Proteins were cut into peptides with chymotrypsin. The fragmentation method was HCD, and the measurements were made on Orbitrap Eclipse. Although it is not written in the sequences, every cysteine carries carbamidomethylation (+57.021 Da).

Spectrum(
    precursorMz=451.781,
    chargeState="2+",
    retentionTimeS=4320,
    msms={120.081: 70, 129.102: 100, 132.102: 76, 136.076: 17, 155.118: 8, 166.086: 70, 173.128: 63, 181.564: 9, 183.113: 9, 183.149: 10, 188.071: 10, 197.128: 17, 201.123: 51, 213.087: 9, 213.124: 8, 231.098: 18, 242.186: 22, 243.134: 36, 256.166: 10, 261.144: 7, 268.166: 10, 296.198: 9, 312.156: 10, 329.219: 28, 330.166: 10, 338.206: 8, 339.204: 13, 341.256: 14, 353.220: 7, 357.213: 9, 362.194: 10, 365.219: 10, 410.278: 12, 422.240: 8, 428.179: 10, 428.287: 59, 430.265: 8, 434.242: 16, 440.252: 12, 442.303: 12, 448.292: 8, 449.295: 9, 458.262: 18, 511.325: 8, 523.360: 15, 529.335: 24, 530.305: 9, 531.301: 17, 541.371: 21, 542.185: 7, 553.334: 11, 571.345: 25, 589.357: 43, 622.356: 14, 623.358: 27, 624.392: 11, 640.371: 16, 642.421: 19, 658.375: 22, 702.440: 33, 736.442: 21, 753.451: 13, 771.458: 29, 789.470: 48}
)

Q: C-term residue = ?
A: The residue is leucine or isoleucine (L/I).

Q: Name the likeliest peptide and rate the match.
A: LSIKVTEL
Estimated probability: 95%

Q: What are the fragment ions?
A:
| m/z | ion |
|---|---|
| 132.102 | y1 |
| 261.144 | y2 |
| 362.194 | y3 |
| 589.357 | y5 |
| 702.440 | y6 |
| 789.470 | y7 |
| 201.123 | b2 |
| 442.303 | b4 |
| 541.371 | b5 |
| 642.421 | b6 |
| 771.458 | b7 |
| 243.134 | y2-18 |
| 571.345 | y5-18 |
| 183.113 | b2-18 |
| 296.198 | b3-18 |
| 523.360 | b5-18 |
| 753.451 | b7-18 |
| 173.128 | a2 |
| 312.156 | int. VTE-18 |
| 329.219 | int. SIK |
| 330.166 | int. VTE |
| 341.256 | int. IKV |
| 428.287 | int. SIKV |
| 458.262 | int. KVTE |